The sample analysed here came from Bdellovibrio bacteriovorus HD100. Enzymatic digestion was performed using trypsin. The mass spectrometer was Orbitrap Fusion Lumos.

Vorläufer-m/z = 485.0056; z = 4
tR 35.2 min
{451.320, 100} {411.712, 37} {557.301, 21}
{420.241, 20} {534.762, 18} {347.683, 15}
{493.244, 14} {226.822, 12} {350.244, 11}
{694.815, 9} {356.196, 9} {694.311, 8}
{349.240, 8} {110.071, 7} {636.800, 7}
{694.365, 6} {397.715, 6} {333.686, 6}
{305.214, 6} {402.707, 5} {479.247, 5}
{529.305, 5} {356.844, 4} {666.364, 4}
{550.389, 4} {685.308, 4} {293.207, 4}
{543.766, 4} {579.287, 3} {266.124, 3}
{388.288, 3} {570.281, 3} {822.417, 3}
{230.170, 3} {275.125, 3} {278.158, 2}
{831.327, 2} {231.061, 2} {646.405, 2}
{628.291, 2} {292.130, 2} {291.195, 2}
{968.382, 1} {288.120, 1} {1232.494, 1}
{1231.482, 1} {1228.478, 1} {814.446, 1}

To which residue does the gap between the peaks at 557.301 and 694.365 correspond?
The observed gap, 137.064, agrees with the residue mass of histidine (H), 137.059.

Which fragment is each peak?
451.320 → y1 +K[TMTpro]
550.389 → y2 +V
420.241 → b1 +[TMTpro]-D
557.301 → b2 +H
694.365 → b3 +H
347.683 → b3(2+)
822.417 → b4 +Q
411.712 → b4(2+)
493.244 → b5(2+) +Y
543.766 → b6(2+) +T
579.287 → b7(2+) +A
636.800 → b8(2+) +D
694.311 → b9(2+) +D
402.707 → b4-H2O(2+)
534.762 → b6-H2O(2+)
570.281 → b7-H2O(2+)
628.291 → b8-NH3(2+)
685.308 → b9-H2O(2+)
529.305 → a2
666.364 → a3
231.061 → internal-DD
266.124 → internal-HQ
275.125 → internal-HH
288.120 → internal-TAD
292.130 → internal-QY
110.071 → imm H
305.214 → intact tag
694.815 → b9(2+) M+1

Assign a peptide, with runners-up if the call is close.
[TMTpro]-DHHQYTADDVK[TMTpro] - 99%